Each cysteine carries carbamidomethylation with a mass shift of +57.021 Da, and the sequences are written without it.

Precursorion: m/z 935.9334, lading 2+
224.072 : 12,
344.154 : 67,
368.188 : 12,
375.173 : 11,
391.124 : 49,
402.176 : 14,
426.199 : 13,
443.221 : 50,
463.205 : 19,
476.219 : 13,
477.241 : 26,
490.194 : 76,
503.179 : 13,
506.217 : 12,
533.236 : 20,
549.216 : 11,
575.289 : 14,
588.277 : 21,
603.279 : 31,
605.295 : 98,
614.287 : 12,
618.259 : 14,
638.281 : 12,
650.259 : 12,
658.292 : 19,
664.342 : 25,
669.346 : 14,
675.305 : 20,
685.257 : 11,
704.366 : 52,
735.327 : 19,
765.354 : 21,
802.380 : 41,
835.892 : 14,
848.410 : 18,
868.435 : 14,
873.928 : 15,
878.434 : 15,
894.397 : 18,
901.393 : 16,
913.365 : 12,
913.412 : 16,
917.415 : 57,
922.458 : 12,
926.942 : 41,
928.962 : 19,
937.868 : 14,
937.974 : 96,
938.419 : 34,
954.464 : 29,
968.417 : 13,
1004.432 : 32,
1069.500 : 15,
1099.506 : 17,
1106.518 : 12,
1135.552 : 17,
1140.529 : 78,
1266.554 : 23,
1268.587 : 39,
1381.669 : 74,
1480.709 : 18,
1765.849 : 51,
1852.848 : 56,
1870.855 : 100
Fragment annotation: precursor 1870.855, y6 605.295, y11 1140.529, b5 490.194, y13 1381.669, b9 917.415, y7 704.366, b4 391.124, precursor-H2O^2 926.942, b8 802.380, y12 1268.587, b10 1004.432, b6 603.279, y9 954.464, y4 477.241, b12 1266.554, y6-NH3 588.277, y17^2 878.434, y10 1069.500, a6 575.289, b5-CH4SO 426.199
Candidate: DGM[+15.9949]AVLQADSYVGASNTR (0.99)
Cleavages seen: 11 of 17; Order taken from the database: G2-A4, G13-A14, S15-R18

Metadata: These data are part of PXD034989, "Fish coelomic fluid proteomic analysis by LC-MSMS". Proteins were cut into peptides with trypsin. Mass spectrometer: timsTOF Pro.